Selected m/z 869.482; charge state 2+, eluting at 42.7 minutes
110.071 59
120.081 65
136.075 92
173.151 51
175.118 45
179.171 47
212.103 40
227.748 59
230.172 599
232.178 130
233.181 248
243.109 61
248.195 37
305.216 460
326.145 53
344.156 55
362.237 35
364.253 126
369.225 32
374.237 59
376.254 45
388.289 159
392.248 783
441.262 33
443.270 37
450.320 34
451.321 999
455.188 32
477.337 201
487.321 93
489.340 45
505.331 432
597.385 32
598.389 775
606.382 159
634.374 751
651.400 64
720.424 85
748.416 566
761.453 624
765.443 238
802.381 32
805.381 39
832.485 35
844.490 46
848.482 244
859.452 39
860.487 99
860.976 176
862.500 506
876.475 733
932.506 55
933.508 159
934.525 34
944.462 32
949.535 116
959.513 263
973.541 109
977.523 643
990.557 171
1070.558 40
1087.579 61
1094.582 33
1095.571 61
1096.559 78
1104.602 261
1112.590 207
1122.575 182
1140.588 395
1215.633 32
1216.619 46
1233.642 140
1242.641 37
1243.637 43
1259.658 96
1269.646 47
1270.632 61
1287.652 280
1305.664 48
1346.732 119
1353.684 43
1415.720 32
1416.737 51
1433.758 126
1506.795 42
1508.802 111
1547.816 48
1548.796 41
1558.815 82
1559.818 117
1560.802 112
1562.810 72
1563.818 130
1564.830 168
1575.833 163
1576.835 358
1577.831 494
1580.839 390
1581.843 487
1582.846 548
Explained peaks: 120.081 imm(F); 136.075 imm(Y); 243.109 int. NQ; 305.216 cleaved tag; 326.145 int. NQT-H2O; 344.156 int. NQT; 364.253 a1; 392.248 b1; 451.321 y1; 477.337 a2; 487.321 b2-H2O; 505.331 b2; 598.389 y2; 606.382 a3; 634.374 b3; 720.424 a4; 748.416 b4; 761.453 y3; 844.490 y4-H2O; 848.482 a5; 859.452 b5-NH3; 860.487 p-H2O²⁺; 860.976 p-NH3²⁺; 862.500 y4; 876.475 b5; 959.513 b6-H2O; 973.541 y5-NH3; 977.523 b6; 990.557 y5; 1087.579 y6-NH3; 1104.602 y6; 1112.590 a7; 1122.575 b7-H2O; 1140.588 b7; 1215.633 y7-H2O; 1216.619 y7-NH3; 1233.642 y7; 1259.658 a8; 1269.646 b8-H2O; 1270.632 b8-NH3; 1287.652 b8; 1346.732 y8
Candidate: [TMTpro]-SLENQTYFK[TMTpro] [90%]
PTMs: a TMTpro tag on the N-terminus and a TMTpro tag on K9
Chemical formula: C67[13C]14H126N14[15N]4O23
Share of listed intensity explained: 63%
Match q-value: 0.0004
Source protein: A-kinase anchor protein 9 (AKAP9, Q99996)
Organism: Homo sapiens

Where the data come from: Taxon: Homo sapiens. Sample conditions: material: cells. Proteolysis: trypsin. Dissociation method: HCD.